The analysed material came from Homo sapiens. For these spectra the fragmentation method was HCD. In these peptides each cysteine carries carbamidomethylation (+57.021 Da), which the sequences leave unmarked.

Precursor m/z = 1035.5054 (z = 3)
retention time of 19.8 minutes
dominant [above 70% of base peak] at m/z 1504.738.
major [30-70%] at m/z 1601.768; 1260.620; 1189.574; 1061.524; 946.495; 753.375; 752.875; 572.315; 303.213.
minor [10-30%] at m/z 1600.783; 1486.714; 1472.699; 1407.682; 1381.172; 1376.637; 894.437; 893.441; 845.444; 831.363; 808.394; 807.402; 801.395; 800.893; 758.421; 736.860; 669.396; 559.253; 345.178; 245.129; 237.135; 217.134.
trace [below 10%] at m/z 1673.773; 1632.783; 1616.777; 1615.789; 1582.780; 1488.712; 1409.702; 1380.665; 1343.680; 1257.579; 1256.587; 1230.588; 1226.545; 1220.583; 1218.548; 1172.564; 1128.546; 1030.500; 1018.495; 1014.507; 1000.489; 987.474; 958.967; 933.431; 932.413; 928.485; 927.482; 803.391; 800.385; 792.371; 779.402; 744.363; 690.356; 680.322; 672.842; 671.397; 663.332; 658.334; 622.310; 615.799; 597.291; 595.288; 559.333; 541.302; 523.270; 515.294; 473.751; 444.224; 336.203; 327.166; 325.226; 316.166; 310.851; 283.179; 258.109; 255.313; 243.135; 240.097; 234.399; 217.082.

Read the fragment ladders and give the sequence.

Precursor: m/z 1035.5054; charge: 3+; neutral mass: 3103.494 Da.

y series, C-terminal residue first, counted from water plus a proton (19.018):
y2 303.213: +284.195 = a mass that would fit K + R
y4 515.294: +212.081 = a mass that would fit D + P
y5 572.315: +57.021 = G
y6 671.397: +99.082 = V
y7 758.421: +87.024 = S
y8 845.444: +87.023 = S
y9 946.495: +101.051 = T
y10 1061.524: +115.029 = D
y11 1189.574: +128.050 = Q
y12 1260.620: +71.046 = A
y13 1407.682: +147.062 = F
y14 1504.738: +97.056 = P
y15 1632.783: +128.045 = Q
From the last y ion to the intact peptide (MH+): 1471.72 = residues left unassigned

b ions read from the N-terminal end; the starting point is a proton (1.007):
b ion 345.178: +344.171 = residues left unassigned
b ion 541.302: +196.124 = a mass that would fit P + V
b ion 669.396: +128.094 = K
b ion 927.482: +258.086 = a mass that would fit E + E
b ion 1014.507: +87.025 = S
b ion 1230.588: +216.081 = a mass that would fit D + T, or E + S
b ion 1343.680: +113.092 = L/I
b ion 1600.783: +257.103 = a mass that would fit A + W, or C(+57.02) + P, or E + Q

Across the two ladders, b 1343.680 to the complement of y 1632.783: 129.05 = E

The steps fix (344.171 Da)(196.124 Da)K(258.086 Da)S(216.081 Da)LEQPFAQDTSSVG(212.081 Da)(284.195 Da), where a mass stands for residues that they leave open. Mass does not tell L from I, so L stands for either.

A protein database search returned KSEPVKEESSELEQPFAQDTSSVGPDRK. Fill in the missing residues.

KSE accounts for the 344.171 gap (calc. 344.170).
PV accounts for the 196.124 gap (calc. 196.121).
EE accounts for the 258.086 gap (calc. 258.085).
SE accounts for the 216.081 gap (calc. 216.075).
PD accounts for the 212.081 gap (calc. 212.080).
RK accounts for the 284.195 gap (calc. 284.196).
The peptide's calculated mass is 3103.495 Da.

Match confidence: 0.99
What each peak is: {"1504.738": "y14", "946.495": "y9", "753.375": "y14++ isotope", "752.875": "y14++", "1260.620": "y12", "1061.524": "y10", "303.213": "y2", "1189.574": "y11", "572.315": "y5", "808.394": "y15-NH3++", "1600.783": "b14", "1472.699": "b13", "345.178": "b3", "801.395": "b14++ isotope", "217.134": "int(PF-CO)", "758.421": "y7", "800.893": "b14++", "245.129": "int(PF)", "736.860": "b13++", "669.396": "b6", "559.253": "int(PFAQD)", "1486.714": "y14-H2O", "845.444": "y8", "1407.682": "y13", "1381.172": "y25++ isotope", "1230.588": "b11", "1343.680": "b12", "541.302": "b5", "217.082": "int(SE)", "1014.507": "b9", "1632.783": "y15", "1488.712": "y27++", "1172.564": "y11-NH3", "615.799": "b11++", "316.166": "int(PFA)", "515.294": "y4", "473.751": "y9++", "258.109": "int(EQ)", "327.166": "b3-H2O", "444.224": "int(QPFA)", "1582.780": "b14-H2O", "928.485": "y9-H2O", "671.397": "y6", "927.482": "b8", "792.371": "b14-NH3++", "1380.665": "y25++", "1218.548": "y22++", "1615.789": "y15-NH3", "744.363": "y14-NH3++", "240.097": "int(EQ-H2O)", "622.310": "y12-NH3++", "663.332": "b12-H2O++", "595.288": "y11++", "243.135": "int(EL)", "325.226": "int(PVK)"}